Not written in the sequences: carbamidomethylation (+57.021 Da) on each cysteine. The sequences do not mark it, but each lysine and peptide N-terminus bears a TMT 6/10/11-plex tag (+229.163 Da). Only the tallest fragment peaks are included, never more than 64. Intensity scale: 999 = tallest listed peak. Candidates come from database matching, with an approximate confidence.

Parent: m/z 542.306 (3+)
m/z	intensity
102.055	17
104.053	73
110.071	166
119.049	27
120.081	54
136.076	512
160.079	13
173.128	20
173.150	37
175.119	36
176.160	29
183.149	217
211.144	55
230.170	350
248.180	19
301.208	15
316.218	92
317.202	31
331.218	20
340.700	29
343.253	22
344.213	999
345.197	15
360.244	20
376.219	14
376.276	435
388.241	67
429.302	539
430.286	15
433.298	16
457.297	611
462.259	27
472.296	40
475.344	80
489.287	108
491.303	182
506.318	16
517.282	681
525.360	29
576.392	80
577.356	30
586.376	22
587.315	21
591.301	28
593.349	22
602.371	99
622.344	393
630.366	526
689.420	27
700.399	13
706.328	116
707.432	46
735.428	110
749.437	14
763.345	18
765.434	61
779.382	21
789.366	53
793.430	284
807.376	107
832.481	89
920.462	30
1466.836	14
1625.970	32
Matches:
1) SAEIYPIMDK | 99%
PTMs: only the fixed ones
Formula: C68[13C]8H123N13[15N]2O21S
Monoisotopic mass: 1623.8948 Da
Matched intensity: 54%
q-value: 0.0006
From protein: Caspase-1 (CASP1, P29466)
Position in protein: 149-158
Taxon: Homo sapiens
Fragment matches:
102.055	17	Imm-E
104.053	73	Imm-M
110.071	166	?
119.049	27	?
120.081	54	?
136.076	512	Imm-Y
160.079	13	?
173.128	20	?
173.150	37	?
175.119	36	?
176.160	29	?
183.149	217	PI-CO internal
211.144	55	PI internal
230.170	350	cleaved tag
248.180	19	?
301.208	15	?
316.218	92	?
317.202	31	b1
331.218	20	?
340.700	29	?
343.253	22	?
344.213	999	?
345.197	15	?
360.244	20	a2
376.219	14	?
376.276	435	y1
388.241	67	b2
429.302	539	?
430.286	15	?
433.298	16	?
457.297	611	?
462.259	27	?
472.296	40	?
475.344	80	?
489.287	108	a3
491.303	182	y2
506.318	16	?
517.282	681	b3
525.360	29	?
576.392	80	?
577.356	30	?
586.376	22	?
587.315	21	?
591.301	28	?
593.349	22	?
602.371	99	a4
622.344	393	y3
630.366	526	b4
689.420	27	?
700.399	13	?
706.328	116	?
707.432	46	?
735.428	110	y4
749.437	14	?
763.345	18	?
765.434	61	a5
779.382	21	?
789.366	53	?
793.430	284	b5
807.376	107	?
832.481	89	y5
920.462	30	?
1466.836	14	?
1625.970	32	?

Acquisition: Taxonomy: Homo sapiens. Experimental condition: material: esophageal biopsy; multiplexed: Barrett's esophagus, paired adjacent normal and non-Barrett's control biopsies. Protein digestion was performed with trypsin. MS used: Q Exactive HF-X. Processing: isotope clusters collapsed and converted to charge 1; other peaks left as measured.